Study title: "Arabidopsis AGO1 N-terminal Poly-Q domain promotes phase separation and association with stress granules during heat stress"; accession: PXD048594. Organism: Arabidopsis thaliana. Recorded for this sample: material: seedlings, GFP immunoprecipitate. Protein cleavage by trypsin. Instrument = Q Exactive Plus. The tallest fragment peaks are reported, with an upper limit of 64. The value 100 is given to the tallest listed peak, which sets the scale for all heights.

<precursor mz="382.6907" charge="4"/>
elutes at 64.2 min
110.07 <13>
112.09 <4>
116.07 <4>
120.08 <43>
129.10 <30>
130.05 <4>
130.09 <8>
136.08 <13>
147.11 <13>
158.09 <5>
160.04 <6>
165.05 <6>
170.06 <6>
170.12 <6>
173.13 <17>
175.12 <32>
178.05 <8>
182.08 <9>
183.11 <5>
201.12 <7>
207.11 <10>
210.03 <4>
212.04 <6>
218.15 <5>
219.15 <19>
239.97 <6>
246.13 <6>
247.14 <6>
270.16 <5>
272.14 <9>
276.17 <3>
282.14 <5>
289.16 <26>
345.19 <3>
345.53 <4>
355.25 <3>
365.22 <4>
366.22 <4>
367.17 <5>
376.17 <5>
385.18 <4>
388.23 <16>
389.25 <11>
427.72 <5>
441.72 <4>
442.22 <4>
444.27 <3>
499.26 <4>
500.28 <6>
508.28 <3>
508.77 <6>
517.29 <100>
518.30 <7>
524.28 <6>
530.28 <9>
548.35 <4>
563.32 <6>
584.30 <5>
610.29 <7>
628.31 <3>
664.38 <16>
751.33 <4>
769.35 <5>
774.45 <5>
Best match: AKDHESTLEEVNR, probability 0.90
Modified residues: none
Molecular formula: C62H102N20O25
Theoretical neutral mass: 1526.7325 Da
Neutral mass: 1526.734 Da
Order not shown by the fragments: A1-T7
Identified fragments:
| m/z | ion |
|---|---|
| 175.12 | y1+ |
| 289.16 | y2+ |
| 388.23 | y3+ |
| 769.35 | b7+ |
| 385.18 | b7++ |
| 441.72 | b8++ |
| 158.09 | y1-NH3+ |
| 272.14 | y2-NH3+ |
| 499.26 | y4-H2O+ |
| 628.31 | y5-H2O+ |
| 183.11 | b2-NH3+ |
| 751.33 | b7-H2O+ |
| 376.17 | b7-H2O++ |
| 110.07 | imm. H |
| 112.09 | imm. R-NH3 |
| 442.22 | b8++ 13C |